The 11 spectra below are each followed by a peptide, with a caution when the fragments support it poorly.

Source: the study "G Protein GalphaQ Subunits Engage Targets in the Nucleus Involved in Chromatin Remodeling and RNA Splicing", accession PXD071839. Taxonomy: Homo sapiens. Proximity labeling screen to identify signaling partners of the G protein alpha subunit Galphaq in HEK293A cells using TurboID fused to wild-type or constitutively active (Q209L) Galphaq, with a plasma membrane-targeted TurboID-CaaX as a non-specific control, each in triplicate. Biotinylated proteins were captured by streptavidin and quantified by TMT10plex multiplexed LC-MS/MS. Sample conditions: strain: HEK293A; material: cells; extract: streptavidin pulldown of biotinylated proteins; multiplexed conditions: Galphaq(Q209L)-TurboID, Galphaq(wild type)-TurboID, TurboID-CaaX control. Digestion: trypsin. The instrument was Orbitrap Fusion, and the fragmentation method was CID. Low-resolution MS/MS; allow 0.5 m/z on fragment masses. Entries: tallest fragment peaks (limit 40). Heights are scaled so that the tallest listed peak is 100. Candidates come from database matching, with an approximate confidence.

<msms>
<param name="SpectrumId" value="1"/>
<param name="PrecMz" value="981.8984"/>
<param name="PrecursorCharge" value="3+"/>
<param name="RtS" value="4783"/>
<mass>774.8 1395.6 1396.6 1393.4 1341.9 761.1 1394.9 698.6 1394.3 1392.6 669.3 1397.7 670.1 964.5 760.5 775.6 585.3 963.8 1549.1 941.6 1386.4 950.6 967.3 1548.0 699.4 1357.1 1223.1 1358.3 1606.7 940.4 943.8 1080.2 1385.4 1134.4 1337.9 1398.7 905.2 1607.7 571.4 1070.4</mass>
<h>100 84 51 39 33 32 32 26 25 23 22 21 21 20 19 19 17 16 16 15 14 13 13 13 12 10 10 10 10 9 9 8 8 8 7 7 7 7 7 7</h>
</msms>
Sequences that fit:
#1 (tmtpro)-K(tmtpro)K(tmtpro)PAPLPPSSSPGPPSQ(deam)DSR [uncertain]
Measured neutral mass: 2942.673 Da
Matched peaks: 585.3 = b2^2+ | 698.6 = y14^2+ | 774.8 = b6^2+ | 941.6 = y9 | 1070.4 = b13-H2O^2+ | 1337.9 = b4 | 1341.9 = b18^2+ | 1385.4 = b19^2+ | 1548.0 = b6 | 1606.7 = y16 | 1607.7 = y16 M+1

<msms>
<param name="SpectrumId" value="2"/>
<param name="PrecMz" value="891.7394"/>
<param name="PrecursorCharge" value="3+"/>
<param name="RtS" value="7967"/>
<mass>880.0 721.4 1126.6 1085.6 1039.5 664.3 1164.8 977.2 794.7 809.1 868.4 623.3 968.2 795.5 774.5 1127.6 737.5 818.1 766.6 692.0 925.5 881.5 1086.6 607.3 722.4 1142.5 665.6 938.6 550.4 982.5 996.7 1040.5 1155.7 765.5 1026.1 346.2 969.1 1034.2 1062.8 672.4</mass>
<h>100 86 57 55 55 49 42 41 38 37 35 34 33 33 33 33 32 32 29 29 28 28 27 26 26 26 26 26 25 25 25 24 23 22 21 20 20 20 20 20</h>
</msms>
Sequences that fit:
#1 (tmtpro)-DEMDDDTM(ox)FTTLGEED(cam)K(tmtpro) [outside chance]
#2 (tmtpro)-DEM(ox)DDDTMFTTLGEED(cam)K(tmtpro) [outside chance]
Too few site-determining ions to place the modification firmly.
Measured neutral mass: 2672.196 Da
Matched peaks under the best match: 623.3 = y2 | 692.0 = y9-H2O^2+ | 765.5 = y10-H2O^2+ | 774.5 = y10^2+ | 868.4 = b12^2+ | 881.5 = y4 | 938.6 = y5 | 1026.1 = b15^2+ | 1126.6 = b7

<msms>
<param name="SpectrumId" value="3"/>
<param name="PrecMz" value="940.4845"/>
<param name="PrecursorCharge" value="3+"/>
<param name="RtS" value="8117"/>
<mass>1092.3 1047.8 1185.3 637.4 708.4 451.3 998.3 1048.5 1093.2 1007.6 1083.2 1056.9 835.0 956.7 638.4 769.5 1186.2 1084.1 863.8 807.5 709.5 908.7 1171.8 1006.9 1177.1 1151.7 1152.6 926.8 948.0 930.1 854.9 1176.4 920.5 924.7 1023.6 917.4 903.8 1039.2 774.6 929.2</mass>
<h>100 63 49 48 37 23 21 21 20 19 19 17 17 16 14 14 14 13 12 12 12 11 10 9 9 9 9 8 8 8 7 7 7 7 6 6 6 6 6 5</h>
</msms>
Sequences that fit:
#1 (tmtpro)-YD(cam)SAPATDGSGTALGWTVAWK(tmtpro) [outside chance]
#2 (tmtpro)-YDSAPATD(cam)GSGTALGWTVAWK(tmtpro) [outside chance]
Too few site-determining ions to place the modification firmly.
Measured neutral mass: 2818.432 Da
Matched peaks under the best match: 451.3 = y1 | 637.4 = y2 | 638.4 = y2 M+1 | 708.4 = y3 | 709.5 = y3 M+1 | 769.5 = b13-H2O^2+ | 807.5 = y4 | 835.0 = b14^2+ | 863.8 = b15^2+ | 908.7 = y5 | 956.7 = b16^2+ | 1006.9 = b17^2+ | 1056.9 = b18^2+ | 1083.2 = b19-H2O^2+ | 1092.3 = b19^2+ | 1151.7 = y7 | 1185.3 = b20^2+

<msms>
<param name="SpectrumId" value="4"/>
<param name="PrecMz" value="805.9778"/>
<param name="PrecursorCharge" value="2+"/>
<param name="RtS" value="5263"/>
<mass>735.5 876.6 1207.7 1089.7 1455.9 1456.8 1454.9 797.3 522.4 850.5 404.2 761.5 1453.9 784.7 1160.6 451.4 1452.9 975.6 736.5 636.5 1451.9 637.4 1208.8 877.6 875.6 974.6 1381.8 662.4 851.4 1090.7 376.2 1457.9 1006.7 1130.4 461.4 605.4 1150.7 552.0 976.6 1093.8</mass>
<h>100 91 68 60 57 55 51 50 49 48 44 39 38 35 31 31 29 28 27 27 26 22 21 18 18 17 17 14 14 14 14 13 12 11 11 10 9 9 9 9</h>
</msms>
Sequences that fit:
#1 (tmtpro)-VGGSGVNVN(deam)AK(tmtpro) [favoured]
#2 (tmtpro)-VGGSGVN(deam)VNAK(tmtpro) [outside chance]
Too few site-determining ions to place the modification firmly.
Source protein: Neuroblast differentiation-associated protein AHNAK (AHNAK, Q09666); Measured neutral mass: 1609.941 Da
Matched peaks under the best match: 376.2 = a1 | 404.2 = b1 | 451.4 = y1 | 461.4 = b2 | 522.4 = y2 | 605.4 = b4 | 637.4 = y3 | 662.4 = b5 | 736.5 = y4 | 761.5 = b6 | 797.3 = precursor-H2O^2+ | 850.5 = y5 | 851.4 = y5 M+1 | 875.6 = b7 | 974.6 = b8 | 1006.7 = y7 | 1089.7 = b9 | 1090.7 = b9 M+1 | 1093.8 = y8 | 1150.7 = y9 | 1160.6 = b10 | 1207.7 = y10 | 1208.8 = y10 M+1

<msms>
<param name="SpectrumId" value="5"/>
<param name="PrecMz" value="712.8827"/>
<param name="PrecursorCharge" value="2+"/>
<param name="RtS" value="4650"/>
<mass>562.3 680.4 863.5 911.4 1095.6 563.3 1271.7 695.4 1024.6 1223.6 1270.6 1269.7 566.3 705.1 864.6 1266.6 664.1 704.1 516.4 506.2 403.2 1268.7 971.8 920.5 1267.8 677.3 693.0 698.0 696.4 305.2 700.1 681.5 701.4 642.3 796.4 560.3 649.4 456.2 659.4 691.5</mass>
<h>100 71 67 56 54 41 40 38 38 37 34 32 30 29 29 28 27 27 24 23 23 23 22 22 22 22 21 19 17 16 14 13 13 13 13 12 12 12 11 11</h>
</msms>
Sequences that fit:
#1 (tmtpro)-SSVAVN(deam)NC(cam)IR [uncertain]
Measured neutral mass: 1423.751 Da
Matched peaks: 560.3 = b3-H2O | 562.3 = y4 | 563.3 = y4 M+1 | 649.4 = b4 | 677.3 = y5 | 704.1 = precursor-H2O^2+ | 863.5 = b6 | 864.6 = b6 M+1

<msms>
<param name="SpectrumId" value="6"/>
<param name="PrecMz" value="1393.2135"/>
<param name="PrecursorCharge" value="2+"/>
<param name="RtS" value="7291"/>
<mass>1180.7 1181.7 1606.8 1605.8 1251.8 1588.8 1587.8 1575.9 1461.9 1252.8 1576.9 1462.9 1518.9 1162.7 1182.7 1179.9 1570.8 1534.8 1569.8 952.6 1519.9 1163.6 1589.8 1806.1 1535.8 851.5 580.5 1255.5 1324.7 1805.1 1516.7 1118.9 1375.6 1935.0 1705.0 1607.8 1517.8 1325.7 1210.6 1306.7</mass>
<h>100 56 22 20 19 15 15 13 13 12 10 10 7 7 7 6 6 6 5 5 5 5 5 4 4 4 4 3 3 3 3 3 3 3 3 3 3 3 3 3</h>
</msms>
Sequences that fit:
#1 YLSSVSSQETQGGPLAPMTGTIEK(tmtpro) [probable]
Modified residues: a TMTpro tag on K24; Calculated mass: 2784.4176 Da; Backbone bonds with an ion: 10 of 23; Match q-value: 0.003; Source protein: Methylcrotonoyl-CoA carboxylase subunit alpha, mitochondrial (MCCC1, Q96RQ3); Measured neutral mass: 2784.412 Da; Order not shown by the fragments: Y1-V5, S6-E9, T10-Q11, P14-L15, P17-M18, G20-I22, E23-K24
Matched peaks: 580.5 = y2 | 851.5 = y5 | 952.6 = y6 | 1118.9 = y19^2+ | 1162.7 = y8-H2O | 1180.7 = y8 | 1181.7 = y8 M+1 | 1210.6 = b11 | 1251.8 = y9 | 1252.8 = y9 M+1 | 1306.7 = b13-H2O | 1324.7 = b13 | 1325.7 = b13 M+1 | 1461.9 = y11 | 1462.9 = y11 M+1 | 1516.7 = b15-H2O | 1518.9 = y12 | 1519.9 = y12 M+1 | 1534.8 = b15 | 1535.8 = b15 M+1 | 1575.9 = y13 | 1576.9 = y13 M+1 | 1587.8 = b16-H2O | 1605.8 = b16 | 1606.8 = b16 M+1 | 1805.1 = y15 | 1935.0 = b19

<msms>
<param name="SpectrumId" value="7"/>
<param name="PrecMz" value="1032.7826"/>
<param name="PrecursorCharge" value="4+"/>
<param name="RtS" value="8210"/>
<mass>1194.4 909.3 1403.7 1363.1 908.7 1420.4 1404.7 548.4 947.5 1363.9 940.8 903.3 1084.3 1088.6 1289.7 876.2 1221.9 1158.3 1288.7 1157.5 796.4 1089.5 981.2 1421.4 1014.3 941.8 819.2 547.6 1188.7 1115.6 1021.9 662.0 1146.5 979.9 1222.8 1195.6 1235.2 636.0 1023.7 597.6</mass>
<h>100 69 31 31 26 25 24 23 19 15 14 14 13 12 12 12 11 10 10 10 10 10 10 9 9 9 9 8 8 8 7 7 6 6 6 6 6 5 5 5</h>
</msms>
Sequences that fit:
#1 (tmtpro)-FSQEYESIDPGQQFTWENSNLEVNK(tmtpro)PK(tmtpro) isolated at M+1 [outside chance]
#2 (tmtpro)-FSQEYESIDPGQQFTWEN(deam)SNLEVNK(tmtpro)PK(tmtpro) [outside chance]
#3 (tmtpro)-FSQEYESIDPGQQFTWENSN(deam)LEVNK(tmtpro)PK(tmtpro) [outside chance]
Measured neutral mass: 4127.101 Da (M+1 peak)
Matched peaks under the best match: 548.4 = y2 | 597.6 = y5^2+ | 662.0 = y6^2+ | 796.4 = b4 | 819.2 = y9^2+ | 876.2 = y10^2+ | 909.3 = y18^3+ | 940.8 = y11^2+ | 947.5 = y19^3+ | 981.2 = b14^2+ | 1084.3 = y13^2+ | 1088.6 = b6 | 1089.5 = b6 M+1 | 1115.6 = b16-H2O^2+ | 1157.5 = b7-H2O or y14^2+ | 1221.9 = y15^2+ | 1288.7 = b8 | 1289.7 = b19^2+ | 1363.1 = y18^2+ | 1403.7 = b9 | 1404.7 = b9 M+1 | 1420.4 = y19^2+

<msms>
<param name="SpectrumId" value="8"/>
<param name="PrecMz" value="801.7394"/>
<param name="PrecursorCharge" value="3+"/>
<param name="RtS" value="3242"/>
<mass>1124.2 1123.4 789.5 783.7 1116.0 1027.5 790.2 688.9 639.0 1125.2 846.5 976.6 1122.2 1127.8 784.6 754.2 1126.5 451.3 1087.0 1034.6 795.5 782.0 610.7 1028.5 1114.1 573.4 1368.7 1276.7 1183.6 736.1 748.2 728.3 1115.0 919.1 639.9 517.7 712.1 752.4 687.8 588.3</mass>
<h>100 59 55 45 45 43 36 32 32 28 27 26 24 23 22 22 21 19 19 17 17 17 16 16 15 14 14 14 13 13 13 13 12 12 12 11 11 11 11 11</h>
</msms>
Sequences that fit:
#1 (tmtpro)-SSSSTGSEVGGQSTGSNHK(tmtpro) isolated at M+1 [probable]
Modified residues: a TMTpro tag on the N-terminus and a TMTpro tag on K19; Calculated mass: 2401.1967 Da; Backbone bonds with an ion: 10 of 18; Source protein: Trinucleotide repeat-containing gene 6B protein (TNRC6B, Q9UPQ9); Measured neutral mass: 2402.196 Da (M+1 peak); Order not shown by the fragments: S1-S3, S4-E8, G11-Q12, S16-N17
Matched peaks: 451.3 = y1 | 517.7 = y7^2+ | 588.3 = y2 | 610.7 = y9^2+ | 639.0 = y10^2+ | 728.3 = b13^2+ | 789.5 = y4 | 795.5 = precursor-H2O^3+ | 846.5 = y5 | 919.1 = y16^2+ | 976.6 = b18^2+ | 1027.5 = b8 | 1028.5 = b8 M+1 | 1034.6 = y7 | 1126.5 = b9 | 1183.6 = b10 | 1276.7 = y10 | 1368.7 = b12

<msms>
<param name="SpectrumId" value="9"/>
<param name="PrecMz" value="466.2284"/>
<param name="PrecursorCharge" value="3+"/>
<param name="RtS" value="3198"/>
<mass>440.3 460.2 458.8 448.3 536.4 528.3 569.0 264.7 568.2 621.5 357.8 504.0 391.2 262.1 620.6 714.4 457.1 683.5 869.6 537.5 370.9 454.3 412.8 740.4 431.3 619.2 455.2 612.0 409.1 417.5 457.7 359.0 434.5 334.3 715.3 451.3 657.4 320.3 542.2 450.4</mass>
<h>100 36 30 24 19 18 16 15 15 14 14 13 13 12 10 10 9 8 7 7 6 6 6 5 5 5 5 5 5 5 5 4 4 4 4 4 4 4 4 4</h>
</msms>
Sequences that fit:
#1 (tmtpro)-SSGFGQ(deam)HESR [secure]
Modified residues: a TMTpro tag on the N-terminus and deamidation on Q6; Calculated mass: 1395.6703 Da; Backbone bonds with an ion: 7 of 9; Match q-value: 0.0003; Source protein: Filaggrin-2 (FLG2, Q5D862); Measured neutral mass: 1395.663 Da; Order not shown by the fragments: S1-G3
Matched peaks: 262.1 = y2 | 264.7 = y4^2+ | 357.8 = y6^2+ | 370.9 = b5^2+ | 391.2 = y3 | 431.3 = y7^2+ | 504.0 = b7^2+ | 528.3 = y4 | 536.4 = b3 | 537.5 = b3 M+1 | 568.2 = b8^2+ | 612.0 = b9^2+ | 657.4 = y5 | 683.5 = b4 | 714.4 = y6 | 715.3 = y6 M+1 | 740.4 = b5 | 869.6 = b6

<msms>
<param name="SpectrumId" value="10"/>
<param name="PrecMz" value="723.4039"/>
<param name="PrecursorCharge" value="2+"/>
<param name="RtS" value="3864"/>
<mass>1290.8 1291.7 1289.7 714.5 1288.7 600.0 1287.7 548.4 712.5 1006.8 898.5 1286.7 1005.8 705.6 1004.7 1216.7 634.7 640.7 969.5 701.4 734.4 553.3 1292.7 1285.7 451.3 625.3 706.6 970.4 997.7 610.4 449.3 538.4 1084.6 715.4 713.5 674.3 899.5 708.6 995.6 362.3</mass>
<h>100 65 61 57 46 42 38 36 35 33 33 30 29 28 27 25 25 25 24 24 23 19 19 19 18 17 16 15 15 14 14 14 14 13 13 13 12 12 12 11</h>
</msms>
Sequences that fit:
#1 (tmtpro)-GSVGESSSK(tmtpro) [secure]
Modified residues: a TMTpro tag on the N-terminus and a TMTpro tag on K9; Calculated mass: 1444.8019 Da; Backbone bonds with an ion: 7 of 8; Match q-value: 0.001; Source protein: Keratin, type I cytoskeletal 10 (KRT10, P13645); Measured neutral mass: 1444.793 Da; Peptide ends: one end was not made by the enzyme; Order not shown by the fragments: G4-E5
Matched peaks: 362.3 = b1 | 449.3 = b2 | 451.3 = y1 | 538.4 = y2 | 548.4 = b3 | 625.3 = y3 | 712.5 = y4 | 713.5 = y4 M+1 | 714.5 = precursor-H2O^2+ | 734.4 = b5 | 898.5 = y6 | 899.5 = y6 M+1 | 995.6 = b8 | 997.7 = y7 | 1084.6 = y8

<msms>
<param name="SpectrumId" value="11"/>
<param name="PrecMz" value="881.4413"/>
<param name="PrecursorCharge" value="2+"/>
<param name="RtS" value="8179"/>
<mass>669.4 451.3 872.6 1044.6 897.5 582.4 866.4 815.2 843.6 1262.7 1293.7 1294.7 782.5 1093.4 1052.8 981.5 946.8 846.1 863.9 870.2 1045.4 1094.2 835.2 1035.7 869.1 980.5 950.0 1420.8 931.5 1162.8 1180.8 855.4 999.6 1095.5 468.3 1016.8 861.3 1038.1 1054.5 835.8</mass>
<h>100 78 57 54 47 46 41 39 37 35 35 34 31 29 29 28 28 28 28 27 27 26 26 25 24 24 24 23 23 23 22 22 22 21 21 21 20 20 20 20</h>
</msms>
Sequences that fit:
#1 NNLSASMFDLSMK(tmtpro) [secure]
Modified residues: a TMTpro tag on K13; Calculated mass: 1760.8762 Da; Backbone bonds with an ion: 8 of 12; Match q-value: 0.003; Source protein: Rab11 family-interacting protein 5 (RAB11FIP5, Q9BXF6); Measured neutral mass: 1760.868 Da; Order not shown by the fragments: N1-L3, S4-A5, S6-M7
Matched peaks: 451.3 = y1 | 582.4 = y2 | 669.4 = y3 | 782.5 = y4 | 872.6 = precursor-H2O^2+ | 897.5 = y5 | 980.5 = b9 | 1044.6 = y6 | 1045.4 = y6 M+1 | 1262.7 = y8 | 1420.8 = y10